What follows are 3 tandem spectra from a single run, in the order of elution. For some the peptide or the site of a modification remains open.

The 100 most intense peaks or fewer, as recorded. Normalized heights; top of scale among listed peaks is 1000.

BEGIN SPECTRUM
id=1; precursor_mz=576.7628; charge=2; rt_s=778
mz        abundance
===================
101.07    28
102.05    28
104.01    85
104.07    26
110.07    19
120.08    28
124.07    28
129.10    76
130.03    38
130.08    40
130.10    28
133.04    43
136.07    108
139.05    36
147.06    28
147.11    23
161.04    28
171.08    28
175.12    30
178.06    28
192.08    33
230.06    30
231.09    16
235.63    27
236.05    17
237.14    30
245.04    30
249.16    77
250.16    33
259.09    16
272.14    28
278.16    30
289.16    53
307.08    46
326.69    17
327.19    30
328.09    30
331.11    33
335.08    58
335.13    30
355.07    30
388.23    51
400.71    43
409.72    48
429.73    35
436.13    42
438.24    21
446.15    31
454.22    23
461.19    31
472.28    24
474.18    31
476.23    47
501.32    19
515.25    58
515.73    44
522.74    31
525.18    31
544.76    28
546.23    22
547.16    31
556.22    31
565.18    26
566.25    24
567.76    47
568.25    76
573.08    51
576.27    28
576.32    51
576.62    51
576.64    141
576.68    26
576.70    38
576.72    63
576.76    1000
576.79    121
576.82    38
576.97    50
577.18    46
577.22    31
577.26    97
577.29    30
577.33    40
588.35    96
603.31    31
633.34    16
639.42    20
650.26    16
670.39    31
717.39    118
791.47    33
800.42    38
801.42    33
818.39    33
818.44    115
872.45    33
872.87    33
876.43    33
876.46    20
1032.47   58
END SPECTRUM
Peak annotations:
y1 +R 175.12
y2 +N 289.16
y3 +V 388.23
y4 +L 501.32
y5 +S 588.35
y6 +E 717.39
y7 +T 818.44
y7++ 409.72
b2 +C(cam)C(pam) 335.08
b3 +T 436.13
b4 +E 565.18
y7-H2O 800.42
y7-H2O++ 400.71
b4-H2O 547.16
a1 133.04
a2 307.08
prec-H2O++ 567.76
prec-NH3++ 568.25
prec++ 576.76
y7-H2O isotope 801.42
Top candidate: C(cam)C(pam)TESLVNR
Assignment confidence: 90%
Elemental formula: C44H77N15O17S2; Order taken from the database: C1-C2

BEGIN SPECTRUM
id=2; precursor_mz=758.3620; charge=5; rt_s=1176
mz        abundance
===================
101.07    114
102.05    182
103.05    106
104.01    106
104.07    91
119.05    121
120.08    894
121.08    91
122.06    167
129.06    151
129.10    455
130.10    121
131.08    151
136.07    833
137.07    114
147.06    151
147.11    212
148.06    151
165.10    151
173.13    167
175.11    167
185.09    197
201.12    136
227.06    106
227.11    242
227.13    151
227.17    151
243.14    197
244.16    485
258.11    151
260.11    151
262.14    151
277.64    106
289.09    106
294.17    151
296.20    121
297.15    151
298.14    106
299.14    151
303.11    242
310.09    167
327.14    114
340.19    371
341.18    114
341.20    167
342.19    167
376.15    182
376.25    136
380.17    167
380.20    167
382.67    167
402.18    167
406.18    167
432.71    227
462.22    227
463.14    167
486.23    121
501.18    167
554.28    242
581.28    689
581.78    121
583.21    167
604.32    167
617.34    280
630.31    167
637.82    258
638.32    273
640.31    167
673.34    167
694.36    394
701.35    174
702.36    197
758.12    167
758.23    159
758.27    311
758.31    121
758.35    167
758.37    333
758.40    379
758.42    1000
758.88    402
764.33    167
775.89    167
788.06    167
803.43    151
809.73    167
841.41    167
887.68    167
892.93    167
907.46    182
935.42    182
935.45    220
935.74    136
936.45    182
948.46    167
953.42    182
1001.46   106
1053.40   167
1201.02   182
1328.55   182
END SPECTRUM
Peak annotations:
y1 +K 147.11
y2 +D 262.14
y4 +AE 462.22
y6 +C(pam)Q 764.33
y6++ 382.67
y8 +EC(cam) 1053.40
y10 +FQ 1328.55
y19++ 1201.02
b2 +RH 294.17
b4 +PY 554.28
b4++ 277.64
b5 +F 701.35
b6++ +Y 432.71
b7 +A 935.45
b9++ +PE 581.28
b10++ +L 637.82
b11++ +L 694.36
b12++ +Y 775.89
b14++ +YA 892.93
a7 907.46
int(APE) 298.14
int(PEL) 340.19
int(C(cam)C(pam)Q) 463.14
Imm-E 102.05
Imm-F 120.08
Imm-Y 136.07
Imm-F isotope 121.08
b9++ isotope 581.78
b10++ isotope 638.32
b7 isotope 936.45
Top candidate: RHPYFYAPELLYYANKYNGVFQEC(cam)C(pam)QAEDK
Assignment confidence: 40%

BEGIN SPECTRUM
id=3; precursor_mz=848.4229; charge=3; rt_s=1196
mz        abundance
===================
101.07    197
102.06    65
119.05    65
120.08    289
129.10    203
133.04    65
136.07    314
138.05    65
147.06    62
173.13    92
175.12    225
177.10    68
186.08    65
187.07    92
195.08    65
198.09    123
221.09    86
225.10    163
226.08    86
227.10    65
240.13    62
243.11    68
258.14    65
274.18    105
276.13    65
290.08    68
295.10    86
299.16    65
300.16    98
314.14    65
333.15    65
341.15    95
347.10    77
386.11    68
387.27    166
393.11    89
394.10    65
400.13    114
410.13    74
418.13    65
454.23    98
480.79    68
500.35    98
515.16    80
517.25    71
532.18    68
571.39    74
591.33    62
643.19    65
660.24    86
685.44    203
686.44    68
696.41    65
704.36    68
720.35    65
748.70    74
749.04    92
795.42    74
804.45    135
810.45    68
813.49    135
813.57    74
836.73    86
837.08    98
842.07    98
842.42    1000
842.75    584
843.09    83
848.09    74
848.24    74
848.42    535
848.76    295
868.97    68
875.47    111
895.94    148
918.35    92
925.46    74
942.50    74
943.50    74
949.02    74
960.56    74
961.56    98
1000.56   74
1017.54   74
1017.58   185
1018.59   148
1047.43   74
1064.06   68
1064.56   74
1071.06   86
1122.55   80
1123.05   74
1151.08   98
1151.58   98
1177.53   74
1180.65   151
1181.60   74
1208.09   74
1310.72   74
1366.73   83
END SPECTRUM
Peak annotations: none
Top candidate: none found

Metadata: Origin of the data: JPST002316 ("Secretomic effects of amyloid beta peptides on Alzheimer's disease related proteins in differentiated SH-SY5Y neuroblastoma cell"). Sample origin: Homo sapiens. Digestion was done with trypsin. Fragmented by HCD.